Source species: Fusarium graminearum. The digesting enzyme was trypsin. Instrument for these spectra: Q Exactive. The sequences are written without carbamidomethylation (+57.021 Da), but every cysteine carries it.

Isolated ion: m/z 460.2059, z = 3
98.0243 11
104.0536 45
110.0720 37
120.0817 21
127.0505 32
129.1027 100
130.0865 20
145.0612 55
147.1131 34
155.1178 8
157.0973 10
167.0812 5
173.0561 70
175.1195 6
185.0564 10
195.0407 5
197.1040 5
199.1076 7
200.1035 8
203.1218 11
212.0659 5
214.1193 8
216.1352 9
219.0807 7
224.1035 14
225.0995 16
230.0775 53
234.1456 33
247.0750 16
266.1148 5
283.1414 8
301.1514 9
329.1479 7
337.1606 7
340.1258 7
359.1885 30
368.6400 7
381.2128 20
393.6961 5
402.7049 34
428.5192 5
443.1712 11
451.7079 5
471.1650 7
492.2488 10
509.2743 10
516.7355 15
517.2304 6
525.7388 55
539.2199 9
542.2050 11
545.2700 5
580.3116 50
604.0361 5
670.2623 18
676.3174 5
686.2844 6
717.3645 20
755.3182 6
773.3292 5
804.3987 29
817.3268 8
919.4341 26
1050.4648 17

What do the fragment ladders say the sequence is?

The precursor ion (m/z 460.2059, charge 3+) has a neutral mass of 1377.596 Da.

y ladder from the C-terminus, baseline water + proton = 19.018:
y1 147.1131: +128.0953 = K
y2 234.1456: +87.0325 = S
y3 381.2128: +147.0672 = F
y4 509.2743: +128.0615 = Q
y5 580.3116: +71.0373 = A
y6 717.3645: +137.0529 = H
y7 804.3987: +87.0342 = S
y8 919.4341: +115.0354 = D
y9 1050.4648: +131.0307 = M
Subtract the last y ion from the whole peptide (MH+): 328.14 = a gap, left open

b series, reading in from the N-terminus, initial value a proton (1.007):
b2 173.0561: +172.0488 = a gap that may be D + G (this step gives no order)
b3 230.0775: +57.0214 = G
b4 329.1479: +99.0704 = V

Putting the steps together: [gap 172.0488]GVMDSHAQFSK. This is not a full sequence.

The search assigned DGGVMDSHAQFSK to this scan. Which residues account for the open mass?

DG accounts for the 172.0488 gap (calc. 172.048).
Total: 1377.598 Da calculated, 1377.596 Da from the precursor.

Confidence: 99%
Interpreted peaks: 104.0536 is imm. M | 110.0720 is imm. H | 120.0817 is imm. F | 129.1027 is y1-H2O | 130.0865 is y1-NH3 | 145.0612 is a2 | 147.1131 is y1 | 157.0973 is internal GV | 173.0561 is b2 | 197.1040 is internal SH-CO | 200.1035 is internal AQ | 212.0659 is b3-H2O | 214.1193 is internal GGV | 216.1352 is y2-H2O | 219.0807 is internal MD-CO | 225.0995 is internal SH | 230.0775 is b3 | 234.1456 is y2 | 247.0750 is internal MD | 301.1514 is a4 | 329.1479 is b4 | 337.1606 is internal HAQ | 340.1258 is internal DSH | 359.1885 is y6^2+ | 381.2128 is y3 | 393.6961 is y7-H2O^2+ | 402.7049 is y7^2+ | 451.7079 is y8-NH3^2+ | 471.1650 is internal MDSH | 492.2488 is y4-NH3 | 509.2743 is y4 | 516.7355 is y9-H2O^2+ | 517.2304 is y9-NH3^2+ | 525.7388 is y9^2+ | 580.3116 is y5 | 717.3645 is y6 | 804.3987 is y7 | 919.4341 is y8 | 1050.4648 is y9